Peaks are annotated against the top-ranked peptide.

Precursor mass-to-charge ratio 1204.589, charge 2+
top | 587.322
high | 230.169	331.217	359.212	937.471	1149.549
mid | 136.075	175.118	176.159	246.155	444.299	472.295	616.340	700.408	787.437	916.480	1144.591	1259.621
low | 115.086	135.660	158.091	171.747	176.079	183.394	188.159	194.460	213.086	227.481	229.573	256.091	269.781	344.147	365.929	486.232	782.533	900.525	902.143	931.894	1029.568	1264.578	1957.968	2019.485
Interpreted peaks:
- immonium Y, 136.075
- y1-NH3, 158.091
- y1, 175.118
- int DP, 213.086
- cleaved tag, 230.169
- y2, 246.155
- a1, 331.217
- int LDD, 344.147
- b1, 359.212
- a2, 444.299
- b2, 472.295
- y4-NH3, 486.232
- b3, 587.322
- y5, 616.340
- b4, 700.408
- b5, 787.437
- b6, 916.480
- y8, 937.471
- b7, 1029.568
- b8, 1144.591
- y10, 1149.549
- b9, 1259.621
- y11, 1264.578
Likeliest peptide: [TMT6plex]-ELDLSELDDPDSAYLQEAR (99%)
Modified residues: a TMT 6/10/11-plex tag on the N-terminus; Molecular formula: C100[13C]4H163N24[15N]O40; Explained intensity: 80%; Backbone bonds with an ion: 13 of 18; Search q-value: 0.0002; Protein match: Death domain-associated protein 6 (DAXX, Q9UER7); Location: 209-227

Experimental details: Sample origin: Homo sapiens. Recorded for this sample: strain: KKU-100; material: biliary tract cancer cells; extract: whole proteome. Proteins were proteolysed with trypsin. Instrument = Q Exactive.